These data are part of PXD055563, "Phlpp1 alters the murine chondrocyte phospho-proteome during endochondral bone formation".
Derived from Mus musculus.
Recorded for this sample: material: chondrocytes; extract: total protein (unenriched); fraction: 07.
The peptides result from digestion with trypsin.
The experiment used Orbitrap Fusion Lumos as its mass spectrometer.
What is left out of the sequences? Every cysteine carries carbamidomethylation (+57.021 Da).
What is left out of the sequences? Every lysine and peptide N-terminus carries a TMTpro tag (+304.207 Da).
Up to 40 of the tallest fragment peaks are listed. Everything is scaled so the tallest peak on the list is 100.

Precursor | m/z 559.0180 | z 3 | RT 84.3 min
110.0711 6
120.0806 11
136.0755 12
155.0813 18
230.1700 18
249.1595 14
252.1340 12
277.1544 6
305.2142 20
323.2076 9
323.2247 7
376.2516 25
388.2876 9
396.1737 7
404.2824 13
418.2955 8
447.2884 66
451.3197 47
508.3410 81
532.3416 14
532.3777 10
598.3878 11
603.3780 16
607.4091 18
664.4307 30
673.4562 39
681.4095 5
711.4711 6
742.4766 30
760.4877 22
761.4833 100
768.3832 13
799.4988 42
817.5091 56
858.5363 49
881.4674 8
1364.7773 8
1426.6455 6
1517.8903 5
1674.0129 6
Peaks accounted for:
y1 451.3197
y2 508.3410
y3 607.4091
y4 664.4307
y5 761.4833
y6 858.5363
b1 376.2516
b2 447.2884
b4 673.4562
b5 760.4877
b6 817.5091
b5-H2O 742.4766
b6-H2O 799.4988
a3 532.3777
internal GP 155.0813
internal GPP 252.1340
intact tag 305.2142
Candidate peptides:
1. AALLSGPPGVGK [99%]
Modifications: only the fixed ones | Formula: C64[13C]14H133N15[15N]4O20 | Precursor error: -0.2 ppm | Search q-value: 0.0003 | From protein: Replication factor C subunit 1 (Rfc1, P35601) | Position in protein: 630-641